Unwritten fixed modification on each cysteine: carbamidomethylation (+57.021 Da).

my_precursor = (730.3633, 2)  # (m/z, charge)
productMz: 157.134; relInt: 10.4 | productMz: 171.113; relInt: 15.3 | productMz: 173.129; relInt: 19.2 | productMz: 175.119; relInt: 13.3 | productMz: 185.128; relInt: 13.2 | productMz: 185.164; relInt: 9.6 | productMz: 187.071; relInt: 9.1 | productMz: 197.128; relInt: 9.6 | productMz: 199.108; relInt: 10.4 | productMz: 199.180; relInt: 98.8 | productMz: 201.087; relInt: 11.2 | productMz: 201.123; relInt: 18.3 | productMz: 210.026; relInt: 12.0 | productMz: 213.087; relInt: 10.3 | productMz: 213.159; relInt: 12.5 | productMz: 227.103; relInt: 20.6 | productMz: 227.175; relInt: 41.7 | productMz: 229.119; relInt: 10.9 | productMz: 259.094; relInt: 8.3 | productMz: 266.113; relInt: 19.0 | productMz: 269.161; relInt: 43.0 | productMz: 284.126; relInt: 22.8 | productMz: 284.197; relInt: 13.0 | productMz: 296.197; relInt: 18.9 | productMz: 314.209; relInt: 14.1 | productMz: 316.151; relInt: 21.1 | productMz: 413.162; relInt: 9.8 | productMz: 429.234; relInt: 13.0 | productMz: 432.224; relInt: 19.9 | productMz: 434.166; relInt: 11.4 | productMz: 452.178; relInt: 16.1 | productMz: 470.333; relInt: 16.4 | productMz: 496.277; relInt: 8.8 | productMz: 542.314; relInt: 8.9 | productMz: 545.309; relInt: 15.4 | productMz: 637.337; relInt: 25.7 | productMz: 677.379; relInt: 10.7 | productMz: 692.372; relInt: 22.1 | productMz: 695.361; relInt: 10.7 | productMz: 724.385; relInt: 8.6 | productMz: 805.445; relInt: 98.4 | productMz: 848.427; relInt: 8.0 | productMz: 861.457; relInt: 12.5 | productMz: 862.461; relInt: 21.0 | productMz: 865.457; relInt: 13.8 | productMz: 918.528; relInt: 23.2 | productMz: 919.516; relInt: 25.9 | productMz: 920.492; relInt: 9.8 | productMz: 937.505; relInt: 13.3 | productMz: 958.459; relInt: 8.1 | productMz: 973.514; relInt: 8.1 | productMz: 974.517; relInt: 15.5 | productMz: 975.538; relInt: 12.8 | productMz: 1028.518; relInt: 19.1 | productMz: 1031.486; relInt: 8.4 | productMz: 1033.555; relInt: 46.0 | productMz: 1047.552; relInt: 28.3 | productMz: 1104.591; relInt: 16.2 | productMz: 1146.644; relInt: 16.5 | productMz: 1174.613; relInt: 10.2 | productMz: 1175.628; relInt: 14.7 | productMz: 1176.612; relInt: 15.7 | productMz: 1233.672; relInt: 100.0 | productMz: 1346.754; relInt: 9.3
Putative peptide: EGPEGANLFIYHL [very high, 99%]
Mods: none
Molecular formula: C68H98N16O20
Calculated mass: 1458.7143 Da
Precursor mass error: -1.6 ppm
Matched intensity: 32%
Backbone bonds with an ion: 9 of 12
Order not shown by the fragments: E1-G2, G5-A6, H12-L13
Peak identities:
mz,ion
805.445,y6
269.161,y2
1047.552,y9
919.516,y7
637.337,y11²⁺
284.126,b3
692.372,y5
432.224,y3
1028.518,b10
266.113,b3-H2O
452.178,b5-H2O
1176.612,y10
545.309,y4
413.162,b4
187.071,b2
973.514,y8-NH3

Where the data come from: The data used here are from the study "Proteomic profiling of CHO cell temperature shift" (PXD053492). Taxonomy: Cricetulus griseus. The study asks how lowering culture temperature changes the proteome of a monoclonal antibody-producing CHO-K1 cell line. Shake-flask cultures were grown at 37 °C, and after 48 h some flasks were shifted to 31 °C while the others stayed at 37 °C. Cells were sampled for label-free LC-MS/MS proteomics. Cells were lysed in RIPA buffer with sonication, then digested with trypsin by semi-automated SP3. Peptides were separated by nano C18 reversed-phase LC with a 150 min gradient and analysed by Orbitrap DDA (top 20 HCD) in positive mode. Sample details: strain: CHO-K1 (monoclonal antibody producing); material: cells; medium: SFM-II; treatment: 37 °C (no shift). Enzyme: trypsin. Acquisition details: instrument Orbitrap Eclipse, fragmentation HCD.